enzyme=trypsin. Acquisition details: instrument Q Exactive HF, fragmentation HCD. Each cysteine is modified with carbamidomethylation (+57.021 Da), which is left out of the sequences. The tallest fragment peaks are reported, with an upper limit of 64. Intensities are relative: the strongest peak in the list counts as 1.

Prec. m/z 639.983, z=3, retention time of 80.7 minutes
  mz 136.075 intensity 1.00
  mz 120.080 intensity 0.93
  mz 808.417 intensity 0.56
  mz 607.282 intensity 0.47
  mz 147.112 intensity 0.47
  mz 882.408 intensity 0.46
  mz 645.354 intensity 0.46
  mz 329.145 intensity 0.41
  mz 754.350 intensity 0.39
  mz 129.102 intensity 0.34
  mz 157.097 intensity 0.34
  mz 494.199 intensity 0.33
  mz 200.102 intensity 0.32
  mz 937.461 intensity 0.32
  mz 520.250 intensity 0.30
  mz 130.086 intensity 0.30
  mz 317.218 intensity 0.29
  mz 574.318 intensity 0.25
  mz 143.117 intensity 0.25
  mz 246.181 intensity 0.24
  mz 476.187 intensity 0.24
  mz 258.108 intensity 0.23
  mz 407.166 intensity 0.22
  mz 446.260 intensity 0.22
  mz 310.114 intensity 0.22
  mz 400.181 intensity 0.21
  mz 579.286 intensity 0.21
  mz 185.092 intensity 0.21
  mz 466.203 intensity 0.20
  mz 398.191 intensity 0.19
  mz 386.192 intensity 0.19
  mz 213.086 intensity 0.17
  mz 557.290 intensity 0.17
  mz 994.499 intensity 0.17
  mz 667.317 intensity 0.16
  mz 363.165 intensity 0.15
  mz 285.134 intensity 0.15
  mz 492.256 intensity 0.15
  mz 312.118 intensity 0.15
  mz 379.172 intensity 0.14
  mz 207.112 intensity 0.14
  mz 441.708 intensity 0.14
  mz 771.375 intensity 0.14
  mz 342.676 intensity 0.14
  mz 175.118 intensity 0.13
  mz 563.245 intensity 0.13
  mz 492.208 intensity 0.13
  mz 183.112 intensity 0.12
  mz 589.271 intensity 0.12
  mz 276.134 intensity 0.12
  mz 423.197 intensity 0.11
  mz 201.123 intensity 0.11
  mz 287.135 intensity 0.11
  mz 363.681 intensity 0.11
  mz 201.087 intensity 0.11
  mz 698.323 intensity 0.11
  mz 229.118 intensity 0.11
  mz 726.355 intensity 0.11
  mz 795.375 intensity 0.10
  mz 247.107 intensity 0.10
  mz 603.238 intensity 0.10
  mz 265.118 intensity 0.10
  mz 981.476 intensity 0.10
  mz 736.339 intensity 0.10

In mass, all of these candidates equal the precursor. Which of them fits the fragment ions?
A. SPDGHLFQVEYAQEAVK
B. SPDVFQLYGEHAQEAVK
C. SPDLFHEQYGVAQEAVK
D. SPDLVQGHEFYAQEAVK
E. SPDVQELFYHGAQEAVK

Pick A, SPDGHLFQVEYAQEAVK. Matched fragment ions of the b and y series: 15 for A, 7 for B, 7 for C, 8 for D and 7 for E.

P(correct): 99%
Interpreted peaks: 120.080 = imm F | 129.102 = y1-H2O | 130.086 = y1-NH3 | 136.075 = imm Y | 147.112 = y1 | 157.097 = a2 | 185.092 = b2 | 200.102 = int. AQ | 201.087 = int. EA | 201.123 = int. VE-CO | 213.086 = int. PD | 229.118 = int. VE | 246.181 = y2 | 258.108 = int. QE | 276.134 = int. FQ | 310.114 = int. DGH | 317.218 = y3 | 329.145 = int. AQE | 363.165 = int. YAQ | 400.181 = int. AQEA | 407.166 = int. PDGH | 423.197 = int. DGHL | 441.708 = b8++ | 446.260 = y4 | 466.203 = a5 | 476.187 = b5-H2O | 492.208 = int. EYAQ | 494.199 = b5 | 520.250 = int. PDGHL | 557.290 = y5-NH3 | 574.318 = y5 | 579.286 = a6 | 589.271 = b6-H2O | 607.282 = b6 | 645.354 = y6 | 667.317 = int. PDGHLF | 726.355 = a7 | 736.339 = b7-H2O | 754.350 = b7 | 808.417 = y7 | 882.408 = b8 | 937.461 = y8 | 981.476 = b9